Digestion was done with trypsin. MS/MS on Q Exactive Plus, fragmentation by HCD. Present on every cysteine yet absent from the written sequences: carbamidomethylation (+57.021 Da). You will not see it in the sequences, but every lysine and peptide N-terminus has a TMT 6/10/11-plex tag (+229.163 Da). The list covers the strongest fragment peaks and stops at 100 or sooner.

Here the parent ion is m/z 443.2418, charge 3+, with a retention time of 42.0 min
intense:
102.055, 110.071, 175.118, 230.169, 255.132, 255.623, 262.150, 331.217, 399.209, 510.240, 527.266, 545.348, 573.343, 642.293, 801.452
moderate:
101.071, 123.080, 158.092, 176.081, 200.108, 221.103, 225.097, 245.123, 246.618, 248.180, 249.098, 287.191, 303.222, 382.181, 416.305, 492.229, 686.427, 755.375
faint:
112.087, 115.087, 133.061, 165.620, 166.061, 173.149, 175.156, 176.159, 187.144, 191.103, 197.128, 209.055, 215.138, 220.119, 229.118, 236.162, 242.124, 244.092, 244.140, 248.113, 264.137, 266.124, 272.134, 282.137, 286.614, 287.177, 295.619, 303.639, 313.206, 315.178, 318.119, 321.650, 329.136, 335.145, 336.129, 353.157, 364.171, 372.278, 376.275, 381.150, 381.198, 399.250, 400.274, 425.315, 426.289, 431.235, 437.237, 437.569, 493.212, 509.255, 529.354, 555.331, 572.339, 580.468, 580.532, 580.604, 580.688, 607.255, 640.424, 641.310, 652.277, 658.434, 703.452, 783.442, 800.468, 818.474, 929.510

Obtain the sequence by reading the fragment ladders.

Precursor: m/z 443.2418; charge: 3+; neutral mass: 1326.704 Da.

The y-ion series, read from the C-terminus, with a start of 19.018 (water plus a proton):
y1 175.118: +156.100 = R
y2 262.150: +87.032 = S
y3 399.209: +137.059 = H
y4 527.266: +128.057 = Q
y5 642.293: +115.027 = perhaps D
y6 755.375: +113.082 = L/I
Intact peptide (MH+) less the final y ion: 572.34 = unidentified residues

In the b series, reading runs from the N-terminus and begins at a proton (1.007):
b1 331.217: +330.210 = T with the terminal +229.16
b3 573.343: +242.126 = a gap that may be E + L/I (this step gives no order)
b4 686.427: +113.084 = L/I
b5 801.452: +115.025 = perhaps D
b6 929.510: +128.058 = Q
From the end of the b ladder to the whole peptide (MH+, less water): 380.19 = unidentified residues

The steps fix T[242.126]L[115.025]QHSR, where a mass stands for residues that they leave open. L = Leu or Ile.

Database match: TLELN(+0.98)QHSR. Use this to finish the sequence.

LE weighs 242.127, for the gap of 242.126.
N(+0.98) weighs 115.027, for the gap of 115.025.
Peptide mass: 1326.709 Da (calculated).

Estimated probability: 0.99
Annotation:
y1 +R 175.118
y2 +S 262.150
y3 +H 399.209
y3^2 200.108
y4 +Q 527.266
y4^2 264.137
y5 +N(+0.98) 642.293
y5^2 321.650
y6 +L 755.375
b1 +T 331.217
b3 +LE 573.343
b4 +L 686.427
b5 +N(+0.98) 801.452
b6 +Q 929.510
y1-NH3 158.092
y2-H2O 244.140
y2-NH3 245.123
y3-H2O 381.198
y3-NH3 382.181
y3-H2O^2 191.103
y4-H2O 509.255
y4-NH3 510.240
y4-H2O^2 255.132
y4-NH3^2 255.623
b2-H2O 426.289
b3-H2O 555.331
b5-H2O 783.442
a1 303.222
a2 416.305
a3 545.348
a4 658.434
precursor-H2O^3 437.237
precursor-NH3^3 437.569
internal HS 225.097
internal LN(+0.98) 229.118
internal N(+0.98)Q 244.092
internal QH 266.124
internal QHS-H2O 335.145
internal QHS 353.157
internal N(+0.98)QH 381.150
Imm-Q 101.071
Imm-E 102.055
Imm-H 110.071
Imm-R-NH3 112.087
cleaved tag 230.169